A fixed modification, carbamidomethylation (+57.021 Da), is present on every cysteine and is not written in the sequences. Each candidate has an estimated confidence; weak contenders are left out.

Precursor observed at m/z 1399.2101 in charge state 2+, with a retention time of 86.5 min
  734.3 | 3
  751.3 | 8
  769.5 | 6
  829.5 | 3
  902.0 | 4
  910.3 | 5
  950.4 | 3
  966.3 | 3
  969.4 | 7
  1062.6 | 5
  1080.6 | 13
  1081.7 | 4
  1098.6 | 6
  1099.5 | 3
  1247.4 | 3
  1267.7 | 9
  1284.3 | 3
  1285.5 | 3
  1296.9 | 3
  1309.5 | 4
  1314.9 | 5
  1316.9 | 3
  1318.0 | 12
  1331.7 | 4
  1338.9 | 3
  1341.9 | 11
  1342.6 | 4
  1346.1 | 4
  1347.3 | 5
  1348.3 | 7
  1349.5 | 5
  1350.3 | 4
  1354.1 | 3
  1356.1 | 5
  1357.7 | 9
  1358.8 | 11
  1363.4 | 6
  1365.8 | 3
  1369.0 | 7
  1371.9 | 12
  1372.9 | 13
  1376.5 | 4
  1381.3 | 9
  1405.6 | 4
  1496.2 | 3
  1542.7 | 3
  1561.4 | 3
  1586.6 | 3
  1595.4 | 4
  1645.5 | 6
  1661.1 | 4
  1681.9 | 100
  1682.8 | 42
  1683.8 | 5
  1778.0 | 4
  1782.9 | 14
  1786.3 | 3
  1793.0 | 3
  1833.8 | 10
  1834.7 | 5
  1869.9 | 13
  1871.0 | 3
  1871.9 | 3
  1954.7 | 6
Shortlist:
#1 VTALTLSELSTPPEFLESTGGLYDTR (90%)
Mods: none | Precursor error: -0.5 ppm | Intensity explained: 41% | Cleavages seen: 5 of 25 | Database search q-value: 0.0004 | Precursor neutral mass: 2796.406 Da | Order not shown by the fragments: V1-L9, P12-E14, F15-E17, S18-R26
Marked peaks: 969.4 -> y9; 1080.6 -> y10-H2O; 1358.8 -> y12; 1681.9 -> y15; 1682.8 -> y15 M+1; 1782.9 -> y16; 1869.9 -> y17; 1871.0 -> y17 M+1

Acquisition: The digesting enzyme was trypsin. MS2 fragmentation method: CID. Fragments were measured at unit resolution, so match them within 0.5 m/z.